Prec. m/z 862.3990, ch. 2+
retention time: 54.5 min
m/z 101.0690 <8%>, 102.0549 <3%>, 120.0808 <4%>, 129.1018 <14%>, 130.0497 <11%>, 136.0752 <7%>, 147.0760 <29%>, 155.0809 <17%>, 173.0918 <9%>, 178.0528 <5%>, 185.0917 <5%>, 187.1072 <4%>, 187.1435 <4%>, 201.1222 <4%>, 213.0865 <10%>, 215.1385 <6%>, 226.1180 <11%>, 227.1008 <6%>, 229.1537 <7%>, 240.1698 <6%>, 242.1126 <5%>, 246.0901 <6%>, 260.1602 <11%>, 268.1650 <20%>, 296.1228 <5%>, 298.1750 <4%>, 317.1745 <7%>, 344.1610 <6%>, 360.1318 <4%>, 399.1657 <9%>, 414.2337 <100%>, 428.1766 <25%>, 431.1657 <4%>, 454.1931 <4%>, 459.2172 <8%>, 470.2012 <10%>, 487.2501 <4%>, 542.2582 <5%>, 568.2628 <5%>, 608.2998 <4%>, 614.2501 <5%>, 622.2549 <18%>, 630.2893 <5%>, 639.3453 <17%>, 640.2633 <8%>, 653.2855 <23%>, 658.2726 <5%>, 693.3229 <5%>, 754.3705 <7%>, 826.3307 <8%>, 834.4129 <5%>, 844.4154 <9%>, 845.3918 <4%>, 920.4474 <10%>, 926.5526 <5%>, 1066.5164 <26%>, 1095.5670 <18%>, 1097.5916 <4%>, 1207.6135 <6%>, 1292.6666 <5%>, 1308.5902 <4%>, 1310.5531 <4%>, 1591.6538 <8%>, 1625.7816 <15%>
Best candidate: ASTPDWPSQDPQPGLQ
Reliability: probable, 90%
Monoisotopic mass: 1722.7849 Da
Precursor error: -0.9 ppm
Matched intensity: 46%
Species: Mus musculus
Neutral mass: 1722.783 Da
Order not fixed by the main ion series: A1-W6, P7-Q9, P11-Q12, P13-G14
Labelled peaks: 130.0497 y1-NH3 | 147.0760 y1 | 242.1126 b3-H2O | 260.1602 y2 | 268.1650 PGL internal | 399.1657 PDW internal | 414.2337 y4 | 428.1766 PSQD internal | 454.1931 b5-H2O | 639.3453 y6 | 653.2855 PSQDPQ internal | 754.3705 y7 | 1066.5164 y10 | 1310.5531 b12

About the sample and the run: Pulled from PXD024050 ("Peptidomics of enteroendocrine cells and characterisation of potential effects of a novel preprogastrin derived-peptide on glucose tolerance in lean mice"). Material from Mus musculus was analysed. No enzymatic digestion preceded the measurement of these peptides. Mass spectrometer: Q Exactive.